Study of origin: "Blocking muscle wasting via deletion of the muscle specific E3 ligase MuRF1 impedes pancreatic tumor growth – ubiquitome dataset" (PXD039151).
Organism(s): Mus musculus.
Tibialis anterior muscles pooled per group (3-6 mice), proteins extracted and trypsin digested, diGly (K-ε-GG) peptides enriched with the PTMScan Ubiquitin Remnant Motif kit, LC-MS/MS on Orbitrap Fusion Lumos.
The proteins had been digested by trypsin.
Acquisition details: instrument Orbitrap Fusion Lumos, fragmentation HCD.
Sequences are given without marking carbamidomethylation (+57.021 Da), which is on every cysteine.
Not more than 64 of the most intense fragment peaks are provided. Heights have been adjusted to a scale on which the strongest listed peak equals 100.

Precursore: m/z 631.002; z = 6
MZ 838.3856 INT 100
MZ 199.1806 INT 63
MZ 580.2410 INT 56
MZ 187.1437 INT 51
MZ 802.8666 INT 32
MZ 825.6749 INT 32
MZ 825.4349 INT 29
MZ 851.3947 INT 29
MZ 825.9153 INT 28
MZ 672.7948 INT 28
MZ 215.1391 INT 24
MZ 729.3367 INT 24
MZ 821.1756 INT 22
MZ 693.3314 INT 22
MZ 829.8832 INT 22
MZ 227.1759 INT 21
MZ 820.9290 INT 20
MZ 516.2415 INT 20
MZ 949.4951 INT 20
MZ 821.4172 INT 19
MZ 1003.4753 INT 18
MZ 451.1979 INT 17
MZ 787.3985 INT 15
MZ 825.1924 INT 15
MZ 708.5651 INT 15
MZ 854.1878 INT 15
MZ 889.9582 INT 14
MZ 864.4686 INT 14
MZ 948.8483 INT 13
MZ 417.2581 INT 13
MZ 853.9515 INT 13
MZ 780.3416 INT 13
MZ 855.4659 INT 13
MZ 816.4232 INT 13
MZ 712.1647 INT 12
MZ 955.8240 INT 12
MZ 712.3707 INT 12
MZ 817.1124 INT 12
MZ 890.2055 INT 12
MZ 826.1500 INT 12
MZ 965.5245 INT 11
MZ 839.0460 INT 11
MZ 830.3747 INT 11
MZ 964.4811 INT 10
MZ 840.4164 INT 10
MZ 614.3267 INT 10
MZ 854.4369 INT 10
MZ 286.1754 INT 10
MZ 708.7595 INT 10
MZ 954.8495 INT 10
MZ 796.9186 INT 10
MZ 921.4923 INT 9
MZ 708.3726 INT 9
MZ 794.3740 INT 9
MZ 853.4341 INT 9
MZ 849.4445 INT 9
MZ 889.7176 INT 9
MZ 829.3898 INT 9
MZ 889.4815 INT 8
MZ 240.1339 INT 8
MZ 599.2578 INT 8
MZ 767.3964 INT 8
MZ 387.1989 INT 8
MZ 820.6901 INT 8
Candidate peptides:
#1 LLGSIDIDHTQYKFGHTKVFFKAGLLGTLEEM(ox)R 90%
PTMs: oxidation on M32
Molecular formula: C173H270N44O49S
Explained intensity: 24%
Bond coverage: 8 of 32
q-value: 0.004
Neutral mass: 3779.968 Da
Labelled peaks:
MZ 838.3856 INT 100 unassigned
MZ 199.1806 INT 63 a2
MZ 580.2410 INT 56 y4
MZ 187.1437 INT 51 unassigned
MZ 802.8666 INT 32 unassigned
MZ 825.6749 INT 32 unassigned
MZ 825.4349 INT 29 unassigned
MZ 851.3947 INT 29 y7
MZ 825.9153 INT 28 unassigned
MZ 672.7948 INT 28 unassigned
MZ 215.1391 INT 24 unassigned
MZ 729.3367 INT 24 unassigned
MZ 821.1756 INT 22 unassigned
MZ 693.3314 INT 22 y5
MZ 829.8832 INT 22 unassigned
MZ 227.1759 INT 21 b2
MZ 820.9290 INT 20 unassigned
MZ 516.2415 INT 20 y4-CH4SO
MZ 949.4951 INT 20 unassigned
MZ 821.4172 INT 19 unassigned
MZ 1003.4753 INT 18 unassigned
MZ 451.1979 INT 17 y3
MZ 787.3985 INT 15 y7-CH4SO
MZ 825.1924 INT 15 unassigned
MZ 708.5651 INT 15 unassigned
MZ 854.1878 INT 15 unassigned
MZ 889.9582 INT 14 unassigned
MZ 864.4686 INT 14 unassigned
MZ 948.8483 INT 13 unassigned
MZ 417.2581 INT 13 unassigned
MZ 853.9515 INT 13 unassigned
MZ 780.3416 INT 13 unassigned
MZ 855.4659 INT 13 unassigned
MZ 816.4232 INT 13 b14(2+)
MZ 712.1647 INT 12 unassigned
MZ 955.8240 INT 12 unassigned
MZ 712.3707 INT 12 unassigned
MZ 817.1124 INT 12 unassigned
MZ 890.2055 INT 12 unassigned
MZ 826.1500 INT 12 unassigned
MZ 965.5245 INT 11 unassigned
MZ 839.0460 INT 11 unassigned
MZ 830.3747 INT 11 unassigned
MZ 964.4811 INT 10 y8
MZ 840.4164 INT 10 unassigned
MZ 614.3267 INT 10 unassigned
MZ 854.4369 INT 10 unassigned
MZ 286.1754 INT 10 unassigned
MZ 708.7595 INT 10 unassigned
MZ 954.8495 INT 10 unassigned
MZ 796.9186 INT 10 unassigned
MZ 921.4923 INT 9 unassigned
MZ 708.3726 INT 9 unassigned
MZ 794.3740 INT 9 y6
MZ 853.4341 INT 9 unassigned
MZ 849.4445 INT 9 unassigned
MZ 889.7176 INT 9 unassigned
MZ 829.3898 INT 9 unassigned
MZ 889.4815 INT 8 unassigned
MZ 240.1339 INT 8 unassigned
MZ 599.2578 INT 8 unassigned
MZ 767.3964 INT 8 unassigned
MZ 387.1989 INT 8 y3-CH4SO
MZ 820.6901 INT 8 unassigned